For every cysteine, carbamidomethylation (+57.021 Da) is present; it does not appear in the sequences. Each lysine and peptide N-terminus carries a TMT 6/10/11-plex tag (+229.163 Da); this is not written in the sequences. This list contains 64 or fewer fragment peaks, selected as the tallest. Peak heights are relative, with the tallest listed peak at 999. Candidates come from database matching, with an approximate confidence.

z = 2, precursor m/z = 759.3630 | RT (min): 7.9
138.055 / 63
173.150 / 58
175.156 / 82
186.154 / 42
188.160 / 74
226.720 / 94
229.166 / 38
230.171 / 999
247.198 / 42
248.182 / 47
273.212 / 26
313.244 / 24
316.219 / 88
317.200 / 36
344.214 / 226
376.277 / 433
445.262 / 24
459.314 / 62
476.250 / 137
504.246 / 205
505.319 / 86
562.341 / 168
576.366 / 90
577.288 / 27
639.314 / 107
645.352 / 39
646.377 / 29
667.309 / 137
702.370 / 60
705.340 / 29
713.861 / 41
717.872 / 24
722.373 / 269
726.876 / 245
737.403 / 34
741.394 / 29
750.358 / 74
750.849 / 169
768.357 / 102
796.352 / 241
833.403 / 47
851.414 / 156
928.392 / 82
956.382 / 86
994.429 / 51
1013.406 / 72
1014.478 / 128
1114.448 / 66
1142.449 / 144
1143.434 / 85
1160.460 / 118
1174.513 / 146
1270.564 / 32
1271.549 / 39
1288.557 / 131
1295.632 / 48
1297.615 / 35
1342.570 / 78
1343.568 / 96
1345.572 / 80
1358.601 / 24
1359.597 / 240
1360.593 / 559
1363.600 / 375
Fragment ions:
230.171: intact tag
316.219: a1
344.214: b1
376.277: y1
476.250: a2
504.246: b2
505.319: y2
562.341: y3
639.314: a3
667.309: b3
705.340: y4-NH3
722.373: y4
750.358: precursor-H2O++
750.849: precursor-NH3++
768.357: a4
796.352: b4
833.403: y5-H2O
851.414: y5
928.392: a5
956.382: b5
1013.406: b6
1014.478: y6
1114.448: a7
1142.449: b7
1143.434: b7 13C
1174.513: y7
Ranked matches:
1) NCYECGEK (good)
Modifications: only the fixed ones
Chemical formula: C57[13C]8H102N14[15N]2O21S2
Precursor error: +3.9 ppm
Intensity explained: 58%
Observed mass: 1516.711 Da

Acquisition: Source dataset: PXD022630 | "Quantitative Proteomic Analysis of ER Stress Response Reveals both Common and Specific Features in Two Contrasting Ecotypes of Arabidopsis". Origin (species): Arabidopsis thaliana. Sample conditions: material: whole seedlings. The protease used was trypsin. Instrument = Q Exactive; fragmentation = HCD.